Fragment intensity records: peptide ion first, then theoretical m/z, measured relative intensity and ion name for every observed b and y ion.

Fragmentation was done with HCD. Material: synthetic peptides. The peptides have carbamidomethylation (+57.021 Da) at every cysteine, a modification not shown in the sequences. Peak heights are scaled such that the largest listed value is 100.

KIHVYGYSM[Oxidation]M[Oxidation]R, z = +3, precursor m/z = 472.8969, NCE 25
175.119, 6 y1
190.126, 2 b3 2+
239.660, 6 b4 2+
242.186, 1 b2
278.615, 31 y4 2+
321.192, 31 b5 2+
322.154, 11 y2
349.703, 19 b6 2+
360.146, 19 y5 2+
379.245, 32 b3
388.657, 6 y6 2+
431.235, 45 b7 2+
469.190, 28 y3
470.189, 32 y7 2+
474.751, 7 b8 2+
478.314, 49 b4
519.723, 3 y8 2+
556.222, 100 y4
588.252, 15 y9 2+
641.377, 8 b5
644.794, 7 y10 2+
698.398, 23 b6
719.285, 20 y5
776.307, 72 y6
861.462, 10 b7
939.370, 15 y7

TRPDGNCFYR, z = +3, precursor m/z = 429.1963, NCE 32
175.119, 37 y1
243.129, 2 y3 2+
258.156, 23 b2
264.132, 2 b5 2+
321.154, 17 b6 2+
323.144, 3 y4 2+
338.182, 100 y2
401.169, 5 b7 2+
470.236, 20 b4
485.251, 47 y3
527.257, 26 b5
641.300, 27 b6
645.281, 22 y4
801.331, 4 b7
816.346, 2 y6
931.373, 2 y7

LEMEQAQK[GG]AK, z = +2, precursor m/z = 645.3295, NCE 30
147.113, 14 y1
218.150, 18 y2
243.134, 100 b2
374.174, 15 b3
394.225, 4 y6 2+
458.746, 2 y7 2+
460.288, 27 y3
503.217, 11 b4
524.266, 38 y8 2+
588.346, 26 y4
588.788, 9 y9 2+
631.276, 4 b5
659.383, 64 y5
702.313, 5 b6
787.442, 58 y6
830.371, 7 b7
916.485, 57 y7
1047.525, 88 y8
1072.509, 3 b8
1143.546, 2 b9
1176.568, 11 y9

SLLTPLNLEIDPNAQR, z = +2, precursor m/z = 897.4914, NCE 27
175.119, 4 y1
201.123, 28 b2
303.178, 3 y2
314.207, 31 b3
374.215, 2 y3
415.255, 35 b4
512.308, 2 b5
585.310, 75 y5
625.392, 3 b6
690.367, 100 y12 2+
700.337, 29 y6
739.435, 3 b7
740.891, 38 y13 2+
797.433, 3 y14 2+
813.421, 22 y7
852.519, 5 b8
942.464, 37 y8
981.562, 3 b9
1055.548, 19 y9
1094.646, 2 b10
1169.591, 22 y10
1209.672, 2 b11
1282.675, 6 y11
1379.728, 96 y12
1480.775, 11 y13
1593.859, 1 y14